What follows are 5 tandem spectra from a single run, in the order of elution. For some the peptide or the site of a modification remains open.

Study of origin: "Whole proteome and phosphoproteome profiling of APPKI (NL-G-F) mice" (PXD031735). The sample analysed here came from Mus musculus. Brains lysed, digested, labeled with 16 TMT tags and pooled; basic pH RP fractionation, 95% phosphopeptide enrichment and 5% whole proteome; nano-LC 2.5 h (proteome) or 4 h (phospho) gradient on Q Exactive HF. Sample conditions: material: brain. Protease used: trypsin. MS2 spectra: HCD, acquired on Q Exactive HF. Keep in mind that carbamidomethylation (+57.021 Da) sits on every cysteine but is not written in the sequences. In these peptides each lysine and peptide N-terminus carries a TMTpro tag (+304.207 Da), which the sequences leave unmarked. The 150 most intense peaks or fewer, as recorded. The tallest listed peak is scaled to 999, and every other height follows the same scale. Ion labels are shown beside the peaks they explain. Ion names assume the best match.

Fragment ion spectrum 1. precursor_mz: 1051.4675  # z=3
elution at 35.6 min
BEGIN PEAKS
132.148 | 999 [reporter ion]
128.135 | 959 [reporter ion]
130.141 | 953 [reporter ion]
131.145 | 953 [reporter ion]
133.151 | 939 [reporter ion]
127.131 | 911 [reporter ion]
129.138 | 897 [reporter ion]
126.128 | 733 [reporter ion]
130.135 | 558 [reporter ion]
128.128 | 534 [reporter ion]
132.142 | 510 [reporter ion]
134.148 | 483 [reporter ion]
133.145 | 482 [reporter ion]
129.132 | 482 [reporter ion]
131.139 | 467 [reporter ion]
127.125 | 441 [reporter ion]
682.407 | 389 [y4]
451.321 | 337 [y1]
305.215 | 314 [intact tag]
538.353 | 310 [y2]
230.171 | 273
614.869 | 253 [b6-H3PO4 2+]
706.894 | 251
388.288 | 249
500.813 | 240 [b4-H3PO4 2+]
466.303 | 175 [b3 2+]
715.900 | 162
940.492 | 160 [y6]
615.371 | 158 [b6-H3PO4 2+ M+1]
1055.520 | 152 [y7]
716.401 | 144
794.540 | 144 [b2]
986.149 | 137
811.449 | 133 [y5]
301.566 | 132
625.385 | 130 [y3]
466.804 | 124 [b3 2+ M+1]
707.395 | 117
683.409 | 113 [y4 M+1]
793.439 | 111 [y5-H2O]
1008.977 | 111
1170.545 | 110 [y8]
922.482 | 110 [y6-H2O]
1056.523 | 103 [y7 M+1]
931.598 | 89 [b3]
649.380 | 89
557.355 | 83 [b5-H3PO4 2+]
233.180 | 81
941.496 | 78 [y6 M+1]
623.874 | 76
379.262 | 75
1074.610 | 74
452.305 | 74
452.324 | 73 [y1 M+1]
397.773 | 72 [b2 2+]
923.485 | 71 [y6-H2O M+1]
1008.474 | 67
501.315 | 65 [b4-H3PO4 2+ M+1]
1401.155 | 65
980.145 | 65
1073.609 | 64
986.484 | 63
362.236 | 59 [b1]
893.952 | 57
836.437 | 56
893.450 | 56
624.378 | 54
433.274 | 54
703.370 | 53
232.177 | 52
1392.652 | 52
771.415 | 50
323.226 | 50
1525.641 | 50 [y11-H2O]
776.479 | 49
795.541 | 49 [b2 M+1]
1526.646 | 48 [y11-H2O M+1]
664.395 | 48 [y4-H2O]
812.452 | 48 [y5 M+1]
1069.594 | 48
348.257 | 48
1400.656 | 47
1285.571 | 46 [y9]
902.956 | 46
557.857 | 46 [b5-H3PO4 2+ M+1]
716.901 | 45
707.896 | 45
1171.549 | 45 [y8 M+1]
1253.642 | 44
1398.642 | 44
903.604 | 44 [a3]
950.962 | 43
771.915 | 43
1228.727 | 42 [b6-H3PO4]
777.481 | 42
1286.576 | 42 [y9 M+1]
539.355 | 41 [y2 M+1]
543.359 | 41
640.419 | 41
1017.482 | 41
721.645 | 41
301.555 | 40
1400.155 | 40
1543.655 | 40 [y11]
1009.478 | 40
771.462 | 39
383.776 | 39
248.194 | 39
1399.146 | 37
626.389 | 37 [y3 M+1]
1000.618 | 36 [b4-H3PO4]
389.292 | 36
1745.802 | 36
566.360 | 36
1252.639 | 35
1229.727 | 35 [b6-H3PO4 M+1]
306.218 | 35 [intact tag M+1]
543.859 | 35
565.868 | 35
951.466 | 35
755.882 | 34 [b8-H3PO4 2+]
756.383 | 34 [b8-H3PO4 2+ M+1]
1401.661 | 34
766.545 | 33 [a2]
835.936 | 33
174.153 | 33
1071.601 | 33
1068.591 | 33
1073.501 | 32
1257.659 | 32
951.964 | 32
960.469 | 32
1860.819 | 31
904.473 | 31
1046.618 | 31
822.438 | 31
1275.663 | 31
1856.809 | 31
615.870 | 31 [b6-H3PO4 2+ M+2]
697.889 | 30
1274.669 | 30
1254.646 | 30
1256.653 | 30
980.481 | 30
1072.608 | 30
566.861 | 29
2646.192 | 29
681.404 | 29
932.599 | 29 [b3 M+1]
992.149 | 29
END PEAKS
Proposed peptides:
#1 GKHS(+79.97)LDS(+79.97)DEEDDDEEGSSK with an M+1 precursor (very strong, 99%)

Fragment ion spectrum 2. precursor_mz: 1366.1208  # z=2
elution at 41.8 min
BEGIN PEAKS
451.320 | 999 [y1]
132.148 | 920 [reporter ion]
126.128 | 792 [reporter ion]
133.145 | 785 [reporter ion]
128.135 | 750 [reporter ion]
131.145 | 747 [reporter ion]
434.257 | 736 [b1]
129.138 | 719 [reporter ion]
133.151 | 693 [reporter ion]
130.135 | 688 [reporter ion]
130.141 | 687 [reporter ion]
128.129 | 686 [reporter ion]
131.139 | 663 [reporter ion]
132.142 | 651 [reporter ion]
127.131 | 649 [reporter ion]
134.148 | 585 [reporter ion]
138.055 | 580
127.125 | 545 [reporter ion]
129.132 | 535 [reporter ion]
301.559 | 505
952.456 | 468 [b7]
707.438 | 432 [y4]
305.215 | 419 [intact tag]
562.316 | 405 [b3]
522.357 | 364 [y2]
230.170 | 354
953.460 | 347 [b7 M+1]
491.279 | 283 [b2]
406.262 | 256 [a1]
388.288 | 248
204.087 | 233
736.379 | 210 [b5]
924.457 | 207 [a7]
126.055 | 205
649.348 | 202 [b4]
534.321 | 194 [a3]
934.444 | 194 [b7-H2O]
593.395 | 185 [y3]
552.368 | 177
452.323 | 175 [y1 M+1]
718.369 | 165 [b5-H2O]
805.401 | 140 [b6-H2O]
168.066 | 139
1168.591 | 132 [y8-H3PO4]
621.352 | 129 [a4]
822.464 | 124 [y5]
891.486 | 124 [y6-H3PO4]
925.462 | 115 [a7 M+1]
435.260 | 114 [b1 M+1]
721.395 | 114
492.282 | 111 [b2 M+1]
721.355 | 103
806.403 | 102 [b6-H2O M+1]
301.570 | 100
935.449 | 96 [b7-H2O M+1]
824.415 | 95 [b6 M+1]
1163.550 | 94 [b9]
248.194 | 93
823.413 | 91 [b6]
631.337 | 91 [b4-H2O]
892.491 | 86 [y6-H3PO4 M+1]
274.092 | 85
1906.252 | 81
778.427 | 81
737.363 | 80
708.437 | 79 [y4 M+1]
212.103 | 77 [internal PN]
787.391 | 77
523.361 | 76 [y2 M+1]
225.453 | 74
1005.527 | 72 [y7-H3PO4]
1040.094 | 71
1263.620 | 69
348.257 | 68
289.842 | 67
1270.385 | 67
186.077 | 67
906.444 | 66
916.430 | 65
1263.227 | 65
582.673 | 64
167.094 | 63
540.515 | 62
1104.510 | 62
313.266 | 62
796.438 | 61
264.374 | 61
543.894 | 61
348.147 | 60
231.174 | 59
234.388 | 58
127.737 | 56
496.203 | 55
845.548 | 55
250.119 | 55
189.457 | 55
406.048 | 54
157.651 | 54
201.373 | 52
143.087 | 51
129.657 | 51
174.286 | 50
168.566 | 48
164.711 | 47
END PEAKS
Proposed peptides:
#1 EGASSSEPNVSDYNS(+79.97)DNAAK with an M+1 precursor (very strong, 99%)

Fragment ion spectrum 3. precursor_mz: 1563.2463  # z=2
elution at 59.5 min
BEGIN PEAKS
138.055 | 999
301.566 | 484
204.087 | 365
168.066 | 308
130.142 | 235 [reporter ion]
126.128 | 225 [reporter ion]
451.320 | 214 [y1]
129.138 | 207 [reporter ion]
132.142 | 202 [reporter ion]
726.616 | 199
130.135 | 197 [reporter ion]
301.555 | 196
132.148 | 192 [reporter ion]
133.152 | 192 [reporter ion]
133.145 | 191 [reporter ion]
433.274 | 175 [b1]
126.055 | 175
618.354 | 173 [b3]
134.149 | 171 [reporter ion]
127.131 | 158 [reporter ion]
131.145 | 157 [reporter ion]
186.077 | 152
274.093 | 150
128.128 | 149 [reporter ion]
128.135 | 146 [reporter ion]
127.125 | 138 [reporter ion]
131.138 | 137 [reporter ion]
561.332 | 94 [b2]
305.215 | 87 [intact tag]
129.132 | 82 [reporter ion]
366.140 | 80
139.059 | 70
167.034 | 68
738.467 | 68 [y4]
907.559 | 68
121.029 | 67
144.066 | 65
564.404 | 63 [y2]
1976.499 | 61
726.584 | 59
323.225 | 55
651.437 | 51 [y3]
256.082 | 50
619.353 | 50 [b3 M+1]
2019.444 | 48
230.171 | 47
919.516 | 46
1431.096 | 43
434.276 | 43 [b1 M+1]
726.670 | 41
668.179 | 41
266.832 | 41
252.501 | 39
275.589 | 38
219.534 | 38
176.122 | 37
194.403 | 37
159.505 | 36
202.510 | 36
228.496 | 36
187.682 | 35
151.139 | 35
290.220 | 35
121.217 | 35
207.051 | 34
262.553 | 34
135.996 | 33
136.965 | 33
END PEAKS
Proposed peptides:
#1 QQGPPPAPANDS(+79.97)DNEEDAPASSLK with an M+2 precursor (moderate, 75%)
#2 QQGPPPAPANDSDNEEDAPAS(+79.97)SLK with an M+2 precursor (very weak, 10%)

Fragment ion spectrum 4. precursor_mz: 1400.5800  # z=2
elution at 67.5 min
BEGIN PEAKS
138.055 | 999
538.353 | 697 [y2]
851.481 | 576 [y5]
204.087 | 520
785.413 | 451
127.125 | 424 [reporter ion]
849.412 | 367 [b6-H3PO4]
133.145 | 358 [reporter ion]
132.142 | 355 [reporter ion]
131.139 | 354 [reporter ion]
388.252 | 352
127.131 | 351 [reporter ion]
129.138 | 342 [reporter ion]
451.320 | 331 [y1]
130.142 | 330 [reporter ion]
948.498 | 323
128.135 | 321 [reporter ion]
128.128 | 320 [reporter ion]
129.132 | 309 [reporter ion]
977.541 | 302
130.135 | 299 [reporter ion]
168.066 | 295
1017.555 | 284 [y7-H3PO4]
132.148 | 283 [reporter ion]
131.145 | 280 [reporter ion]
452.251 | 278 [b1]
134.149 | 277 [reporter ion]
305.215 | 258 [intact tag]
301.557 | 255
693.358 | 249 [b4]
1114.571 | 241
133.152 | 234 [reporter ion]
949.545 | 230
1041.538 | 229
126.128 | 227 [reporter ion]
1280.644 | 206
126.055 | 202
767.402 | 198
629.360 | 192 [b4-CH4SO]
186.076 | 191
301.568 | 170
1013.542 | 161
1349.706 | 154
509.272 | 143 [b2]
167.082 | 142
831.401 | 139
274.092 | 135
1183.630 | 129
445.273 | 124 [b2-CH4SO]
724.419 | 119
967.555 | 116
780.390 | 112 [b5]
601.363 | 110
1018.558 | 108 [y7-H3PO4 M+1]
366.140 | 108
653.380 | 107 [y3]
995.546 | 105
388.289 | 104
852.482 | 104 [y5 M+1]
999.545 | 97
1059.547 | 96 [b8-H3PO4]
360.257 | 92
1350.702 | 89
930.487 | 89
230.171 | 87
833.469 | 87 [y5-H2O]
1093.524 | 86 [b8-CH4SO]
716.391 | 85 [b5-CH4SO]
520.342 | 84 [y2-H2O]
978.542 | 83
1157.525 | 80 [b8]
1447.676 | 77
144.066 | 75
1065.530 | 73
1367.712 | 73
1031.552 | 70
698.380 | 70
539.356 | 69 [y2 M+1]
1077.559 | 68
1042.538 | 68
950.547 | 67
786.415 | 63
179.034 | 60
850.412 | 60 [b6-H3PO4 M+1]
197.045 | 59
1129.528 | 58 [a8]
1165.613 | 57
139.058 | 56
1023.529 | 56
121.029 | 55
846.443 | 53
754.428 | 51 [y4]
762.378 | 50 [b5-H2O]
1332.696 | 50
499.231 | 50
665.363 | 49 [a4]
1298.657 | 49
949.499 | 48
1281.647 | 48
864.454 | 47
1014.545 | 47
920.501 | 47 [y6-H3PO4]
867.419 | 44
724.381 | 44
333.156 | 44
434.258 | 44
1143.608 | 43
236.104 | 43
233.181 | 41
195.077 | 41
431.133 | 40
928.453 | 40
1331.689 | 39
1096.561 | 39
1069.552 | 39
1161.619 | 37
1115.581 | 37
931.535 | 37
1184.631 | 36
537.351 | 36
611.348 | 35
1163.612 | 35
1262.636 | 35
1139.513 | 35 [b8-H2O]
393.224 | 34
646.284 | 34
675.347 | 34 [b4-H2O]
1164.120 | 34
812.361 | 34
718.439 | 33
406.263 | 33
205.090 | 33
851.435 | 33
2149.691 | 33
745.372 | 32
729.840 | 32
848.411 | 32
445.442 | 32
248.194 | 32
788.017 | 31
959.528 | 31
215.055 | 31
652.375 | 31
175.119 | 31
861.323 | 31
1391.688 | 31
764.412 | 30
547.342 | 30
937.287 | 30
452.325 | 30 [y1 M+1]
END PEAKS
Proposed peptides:
#1 M(+15.99)GPSSS(+79.97)PIPS(+79.97)PS(+79.97)PS(+79.97)PTDSK (moderate, 80%)

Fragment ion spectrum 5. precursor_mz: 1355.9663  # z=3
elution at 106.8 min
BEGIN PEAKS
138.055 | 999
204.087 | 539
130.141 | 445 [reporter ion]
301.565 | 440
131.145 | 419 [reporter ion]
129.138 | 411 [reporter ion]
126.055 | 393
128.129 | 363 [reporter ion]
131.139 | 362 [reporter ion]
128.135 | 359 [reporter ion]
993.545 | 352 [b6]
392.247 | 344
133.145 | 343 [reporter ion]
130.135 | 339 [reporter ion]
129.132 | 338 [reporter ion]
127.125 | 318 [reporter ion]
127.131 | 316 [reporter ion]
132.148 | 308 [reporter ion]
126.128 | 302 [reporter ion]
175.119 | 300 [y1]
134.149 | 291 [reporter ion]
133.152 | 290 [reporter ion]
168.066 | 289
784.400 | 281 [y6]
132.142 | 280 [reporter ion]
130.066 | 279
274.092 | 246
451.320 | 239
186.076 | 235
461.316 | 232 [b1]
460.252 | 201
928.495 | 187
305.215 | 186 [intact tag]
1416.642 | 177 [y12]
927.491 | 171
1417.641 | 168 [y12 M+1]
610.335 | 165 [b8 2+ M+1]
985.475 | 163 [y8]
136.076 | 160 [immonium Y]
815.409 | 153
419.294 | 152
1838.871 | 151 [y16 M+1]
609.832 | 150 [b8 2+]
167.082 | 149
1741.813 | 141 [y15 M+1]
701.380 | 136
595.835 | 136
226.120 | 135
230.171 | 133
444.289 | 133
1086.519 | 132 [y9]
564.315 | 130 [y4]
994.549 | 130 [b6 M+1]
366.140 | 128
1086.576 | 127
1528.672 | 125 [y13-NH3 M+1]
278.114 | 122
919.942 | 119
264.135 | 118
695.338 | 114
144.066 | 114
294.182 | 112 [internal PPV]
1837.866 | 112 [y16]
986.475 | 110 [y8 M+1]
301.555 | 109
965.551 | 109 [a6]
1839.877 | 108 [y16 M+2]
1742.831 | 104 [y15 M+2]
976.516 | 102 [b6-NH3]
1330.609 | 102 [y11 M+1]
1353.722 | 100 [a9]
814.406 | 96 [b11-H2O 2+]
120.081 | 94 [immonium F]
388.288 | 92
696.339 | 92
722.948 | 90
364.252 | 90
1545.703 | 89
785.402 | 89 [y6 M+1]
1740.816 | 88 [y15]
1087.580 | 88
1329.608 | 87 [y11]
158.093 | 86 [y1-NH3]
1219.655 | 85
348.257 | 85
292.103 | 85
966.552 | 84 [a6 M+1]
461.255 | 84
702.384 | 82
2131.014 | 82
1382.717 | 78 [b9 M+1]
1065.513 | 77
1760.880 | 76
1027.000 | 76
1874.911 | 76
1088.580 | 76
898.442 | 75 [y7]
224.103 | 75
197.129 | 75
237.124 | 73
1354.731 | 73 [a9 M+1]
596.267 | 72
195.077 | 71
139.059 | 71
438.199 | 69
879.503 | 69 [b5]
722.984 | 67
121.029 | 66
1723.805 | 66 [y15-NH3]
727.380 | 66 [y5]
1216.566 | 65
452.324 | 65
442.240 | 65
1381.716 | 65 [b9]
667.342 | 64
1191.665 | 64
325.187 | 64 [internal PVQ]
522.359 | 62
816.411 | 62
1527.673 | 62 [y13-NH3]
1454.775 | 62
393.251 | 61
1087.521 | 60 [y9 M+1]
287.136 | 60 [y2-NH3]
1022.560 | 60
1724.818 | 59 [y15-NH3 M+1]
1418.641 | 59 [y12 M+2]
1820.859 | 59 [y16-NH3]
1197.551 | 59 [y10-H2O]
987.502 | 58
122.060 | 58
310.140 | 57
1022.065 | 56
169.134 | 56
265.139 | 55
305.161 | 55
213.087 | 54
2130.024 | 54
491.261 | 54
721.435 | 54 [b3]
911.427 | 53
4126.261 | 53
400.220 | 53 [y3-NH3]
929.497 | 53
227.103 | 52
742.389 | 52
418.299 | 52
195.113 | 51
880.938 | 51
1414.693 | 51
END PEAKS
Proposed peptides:
#1 RPYTGNPQYTYNNWS(+79.97)PPVQSNETSNGYFLER with an M+2 precursor (weak, 50%)
#2 RPYTGNPQYT(+79.97)YNNWSPPVQSNETSNGYFLER with an M+2 precursor (very weak, 30%)
#3 RPYTGNPQYT(+79.97)YN(+0.98)NWSPPVQSNETSNGYFLER with an M+1 precursor (very weak, 5%)
#4 RPYTGNPQYT(+79.97)YNN(+0.98)WSPPVQSNETSNGYFLER with an M+1 precursor (very weak, 5%)